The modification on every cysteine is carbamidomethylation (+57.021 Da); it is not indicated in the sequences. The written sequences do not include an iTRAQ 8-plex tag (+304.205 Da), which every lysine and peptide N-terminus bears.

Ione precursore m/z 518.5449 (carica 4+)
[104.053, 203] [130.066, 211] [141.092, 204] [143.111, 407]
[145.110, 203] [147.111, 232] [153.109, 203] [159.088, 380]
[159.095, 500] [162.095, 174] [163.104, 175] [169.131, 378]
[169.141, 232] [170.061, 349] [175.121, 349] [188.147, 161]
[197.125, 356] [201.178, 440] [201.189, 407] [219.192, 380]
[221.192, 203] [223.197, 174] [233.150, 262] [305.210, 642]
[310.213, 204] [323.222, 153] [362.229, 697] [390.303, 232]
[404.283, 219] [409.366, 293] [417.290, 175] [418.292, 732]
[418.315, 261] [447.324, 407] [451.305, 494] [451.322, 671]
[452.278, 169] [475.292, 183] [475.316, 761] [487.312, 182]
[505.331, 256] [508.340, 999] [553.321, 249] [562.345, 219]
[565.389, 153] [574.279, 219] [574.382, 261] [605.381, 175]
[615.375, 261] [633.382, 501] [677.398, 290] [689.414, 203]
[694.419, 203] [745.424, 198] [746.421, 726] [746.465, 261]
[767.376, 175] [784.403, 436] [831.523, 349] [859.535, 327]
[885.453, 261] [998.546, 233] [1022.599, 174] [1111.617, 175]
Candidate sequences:
* ISQMPVILTPLHFDR: 0.99
Calculated mass: 2070.1603 Da | Explained intensity: 29% | Bond coverage: 9 of 14 | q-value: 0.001 | Taxon: Felis catus
Labelled peaks: {"104.053": "imm. M", "175.121": "y1", "305.210": "cleaved tag", "310.213": "PVI internal", "390.303": "a1", "418.292": "b1", "487.312": "b2-H2O", "505.331": "b2", "574.279": "y4", "605.381": "a3", "615.375": "b3-H2O", "633.382": "b3", "746.421": "b4-H2O", "767.376": "y6-NH3", "784.403": "y6", "885.453": "y7", "998.546": "y8", "1111.617": "y9"}

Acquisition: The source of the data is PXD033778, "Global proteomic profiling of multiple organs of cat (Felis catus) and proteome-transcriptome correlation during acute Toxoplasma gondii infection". Sample origin: Felis catus. For digestion, trypsin was used. The spectra were recorded on TripleTOF 5600.